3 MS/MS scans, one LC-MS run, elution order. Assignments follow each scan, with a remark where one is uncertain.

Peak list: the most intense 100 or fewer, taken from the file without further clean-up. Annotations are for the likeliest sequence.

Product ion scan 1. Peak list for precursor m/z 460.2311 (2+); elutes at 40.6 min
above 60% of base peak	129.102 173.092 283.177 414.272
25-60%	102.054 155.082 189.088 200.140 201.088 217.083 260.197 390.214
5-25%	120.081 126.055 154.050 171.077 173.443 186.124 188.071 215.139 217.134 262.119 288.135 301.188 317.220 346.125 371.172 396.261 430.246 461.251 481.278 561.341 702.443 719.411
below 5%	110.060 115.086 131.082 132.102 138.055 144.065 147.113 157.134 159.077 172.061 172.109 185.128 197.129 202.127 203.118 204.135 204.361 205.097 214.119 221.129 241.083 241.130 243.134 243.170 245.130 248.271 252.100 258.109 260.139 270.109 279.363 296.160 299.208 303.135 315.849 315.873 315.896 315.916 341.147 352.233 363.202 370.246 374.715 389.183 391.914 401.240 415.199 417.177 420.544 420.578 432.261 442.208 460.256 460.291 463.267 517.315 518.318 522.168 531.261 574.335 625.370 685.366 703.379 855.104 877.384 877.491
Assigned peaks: 205.10 is y1 +W, 262.12 is y2 +G, 390.21 is y3 +K, 574.34 is y5 +LA, 703.38 is y6 +E, 217.08 is b2 +SE, 346.13 is b3 +E, 685.37 is y6-H2O, 189.09 is a2, 102.05 is E immonium
Top candidate: SEELAKGW
P(correct): 55%
Other contenders: none in contention

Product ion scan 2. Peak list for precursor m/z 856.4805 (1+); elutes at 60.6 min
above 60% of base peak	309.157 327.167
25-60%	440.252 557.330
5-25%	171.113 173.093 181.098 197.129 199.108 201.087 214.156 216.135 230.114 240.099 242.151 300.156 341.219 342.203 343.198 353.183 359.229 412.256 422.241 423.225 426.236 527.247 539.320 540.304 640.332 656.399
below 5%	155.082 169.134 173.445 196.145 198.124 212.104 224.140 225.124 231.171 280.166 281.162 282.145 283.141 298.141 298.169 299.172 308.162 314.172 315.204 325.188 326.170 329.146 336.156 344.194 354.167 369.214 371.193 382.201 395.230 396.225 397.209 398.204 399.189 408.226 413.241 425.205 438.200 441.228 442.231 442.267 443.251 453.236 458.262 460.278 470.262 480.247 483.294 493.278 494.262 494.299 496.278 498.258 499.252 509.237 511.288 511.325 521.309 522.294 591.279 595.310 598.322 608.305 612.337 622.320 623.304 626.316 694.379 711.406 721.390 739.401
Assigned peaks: 231.17 is y2 +LV, 359.23 is y3 +Q, 460.28 is y4 +T, 557.33 is y5 +P, 656.40 is y6 +V, 201.09 is b2 +AE, 300.16 is b3 +V, 397.21 is b4 +P, 498.26 is b5 +T, 626.32 is b6 +Q, 739.40 is b7 +L, 341.22 is y3-H2O, 442.27 is y4-H2O, 443.25 is y4-NH3, 539.32 is y5-H2O, 540.30 is y5-NH3, 480.25 is b5-H2O, 608.31 is b6-H2O, 721.39 is b7-H2O, 173.09 is a2, 369.21 is a4, 470.26 is a5, 598.32 is a6, 711.41 is a7, 308.16 is internal EVP-H2O, 309.16 is internal PTQ-H2O, 325.19 is internal TQL-H2O, 326.17 is internal EVP, 327.17 is internal PTQ, 343.20 is internal TQL, 426.24 is internal VPTQ, 440.25 is internal PTQL
Top candidate: AEVPTQLV
P(correct): 95%
Other contenders: none in contention

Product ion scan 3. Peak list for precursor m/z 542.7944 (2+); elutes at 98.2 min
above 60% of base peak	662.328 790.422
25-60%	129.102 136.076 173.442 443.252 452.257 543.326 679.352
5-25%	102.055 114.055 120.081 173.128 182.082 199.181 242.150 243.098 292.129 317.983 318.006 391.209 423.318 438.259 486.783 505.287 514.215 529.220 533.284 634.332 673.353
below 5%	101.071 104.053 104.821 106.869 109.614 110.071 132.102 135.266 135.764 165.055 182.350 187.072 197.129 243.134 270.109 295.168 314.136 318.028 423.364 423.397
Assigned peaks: 182.08 is y1 +Y, 295.17 is y2 +L, 391.21 is b3 +FSR, 533.28 is b5 +AA, 662.33 is b6 +E, 790.42 is b7 +K, 452.26 is b8++ +L, 443.25 is b8-H2O++, 505.29 is a5, 634.33 is a6, 102.06 is E immonium, 120.08 is F immonium, 136.08 is Y immonium
Top candidate: FSRAAEKLY
P(correct): 90%
Other contenders: none in contention

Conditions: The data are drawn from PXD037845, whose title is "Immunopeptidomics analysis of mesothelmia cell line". The sample material stems from Homo sapiens. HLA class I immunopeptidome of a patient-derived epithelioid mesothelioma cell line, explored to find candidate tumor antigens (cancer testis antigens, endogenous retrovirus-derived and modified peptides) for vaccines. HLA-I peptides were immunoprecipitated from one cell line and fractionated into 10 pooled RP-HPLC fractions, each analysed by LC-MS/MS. Enzyme field: none; sample not digested. Source instrument: Orbitrap Fusion.